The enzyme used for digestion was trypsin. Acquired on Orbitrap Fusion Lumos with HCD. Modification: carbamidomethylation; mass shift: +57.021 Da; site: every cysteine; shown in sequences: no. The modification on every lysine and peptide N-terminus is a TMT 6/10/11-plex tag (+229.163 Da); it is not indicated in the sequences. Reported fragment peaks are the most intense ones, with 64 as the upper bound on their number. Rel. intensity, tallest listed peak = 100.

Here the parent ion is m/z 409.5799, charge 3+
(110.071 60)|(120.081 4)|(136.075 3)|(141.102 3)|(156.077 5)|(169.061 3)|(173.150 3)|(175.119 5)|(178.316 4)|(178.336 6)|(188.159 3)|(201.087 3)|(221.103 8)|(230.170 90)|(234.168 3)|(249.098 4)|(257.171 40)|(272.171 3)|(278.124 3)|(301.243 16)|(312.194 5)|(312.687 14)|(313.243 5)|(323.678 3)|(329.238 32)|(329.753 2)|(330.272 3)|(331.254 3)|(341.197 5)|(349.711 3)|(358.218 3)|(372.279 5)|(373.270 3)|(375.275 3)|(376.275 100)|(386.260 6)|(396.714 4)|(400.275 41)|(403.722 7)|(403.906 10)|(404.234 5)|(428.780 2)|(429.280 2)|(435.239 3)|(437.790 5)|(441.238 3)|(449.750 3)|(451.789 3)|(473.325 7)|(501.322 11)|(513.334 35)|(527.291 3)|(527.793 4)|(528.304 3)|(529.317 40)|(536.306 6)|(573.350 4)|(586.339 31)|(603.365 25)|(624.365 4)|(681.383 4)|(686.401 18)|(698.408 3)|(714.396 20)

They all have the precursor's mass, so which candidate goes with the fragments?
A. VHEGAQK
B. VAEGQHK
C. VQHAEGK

Chosen: B (VAEGQHK). Matched b and y ion counts: 3 for A, 11 for B and 3 for C.

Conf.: very strong, 99%
Marked peaks: {"376.275": "y1", "513.334": "y2", "257.171": "y2++", "698.408": "y4", "349.711": "y4++", "449.750": "y6++", "329.238": "b1", "400.275": "b2", "529.317": "b3", "586.339": "b4", "714.396": "b5", "624.365": "y3-NH3", "312.687": "y3-NH3++", "681.383": "y4-NH3", "341.197": "y4-NH3++", "441.238": "y6-NH3++", "301.243": "a1", "372.279": "a2", "501.322": "a3", "686.401": "a5", "403.906": "precursor-NH3+++", "201.087": "int AE", "110.071": "immonium H", "230.170": "intact tag"}